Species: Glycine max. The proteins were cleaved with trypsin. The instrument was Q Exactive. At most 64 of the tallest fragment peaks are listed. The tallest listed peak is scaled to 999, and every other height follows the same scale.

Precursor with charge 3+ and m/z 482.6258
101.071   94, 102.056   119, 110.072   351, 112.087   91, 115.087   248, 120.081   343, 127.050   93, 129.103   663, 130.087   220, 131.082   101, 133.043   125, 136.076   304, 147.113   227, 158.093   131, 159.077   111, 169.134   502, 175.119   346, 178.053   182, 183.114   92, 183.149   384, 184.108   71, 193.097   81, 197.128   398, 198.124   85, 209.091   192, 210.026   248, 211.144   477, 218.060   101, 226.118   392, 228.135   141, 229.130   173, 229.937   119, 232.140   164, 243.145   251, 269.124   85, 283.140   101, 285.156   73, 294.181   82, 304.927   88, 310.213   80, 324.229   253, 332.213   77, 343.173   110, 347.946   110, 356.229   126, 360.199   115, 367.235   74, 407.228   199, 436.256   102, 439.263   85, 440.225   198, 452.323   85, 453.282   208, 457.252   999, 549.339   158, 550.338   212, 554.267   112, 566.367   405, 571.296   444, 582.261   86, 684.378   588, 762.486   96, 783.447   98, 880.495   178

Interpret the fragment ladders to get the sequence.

The precursor at m/z 482.6258, charge 3+, has a neutral mass of 1444.856 Da.

From the C-terminus, the y series, with water plus one proton (19.018) as its origin:
y1 175.119: +156.101 = R
y2 232.140: +57.021 = G
y3 360.199: +128.059 = Q
y4 457.252: +97.053 = P
y5 571.296: +114.044 = N
y6 684.378: +113.082 = L/I
y7 783.447: +99.069 = V
y8 880.495: +97.048 = P
From the final y ion to the full peptide (MH+): 565.37 = an unread stretch

The b ions, taken from the N-terminus, build up from a proton (1.007):
b2 243.145: +242.138 = a gap that fits E + L/I, or K + N (order open)
b4 453.282: +210.137 = a gap that fits L/I + P (order open)
b5 566.367: +113.085 = L/I
b7 762.486: +196.119 = a gap that fits P + V (order open)

The steps fix [242.138][210.137]LPVLNPQGR, where a mass stands for residues that they leave open. Leu and Ile weigh the same, so both are written L.

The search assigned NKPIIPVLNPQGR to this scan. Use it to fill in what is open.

242.138 = NK (calculated 242.138)
210.137 = PI (calculated 210.137)
Whole peptide: calculated 1444.851 Da, measured 1444.856.

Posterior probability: 99%
Labelled peaks: {"101.071": "immonium Q", "112.087": "immonium R-NH3", "158.093": "y1-NH3", "169.134": "int. PV-CO", "175.119": "y1", "183.149": "int. PI-CO", "197.128": "int. PV", "211.144": "int. PI", "226.118": "b2-NH3", "228.135": "int. LN", "229.130": "y4++", "232.140": "y2", "243.145": "b2", "283.140": "int. PQG", "310.213": "int. IPV", "324.229": "int. PII", "332.213": "b6++", "343.173": "y3-NH3", "360.199": "y3", "436.256": "b4-NH3", "440.225": "y4-NH3", "452.323": "int. KPII", "453.282": "b4", "457.252": "y4", "549.339": "b5-NH3", "554.267": "y5-NH3", "566.367": "b5", "571.296": "y5", "684.378": "y6", "762.486": "b7", "783.447": "y7", "880.495": "y8"}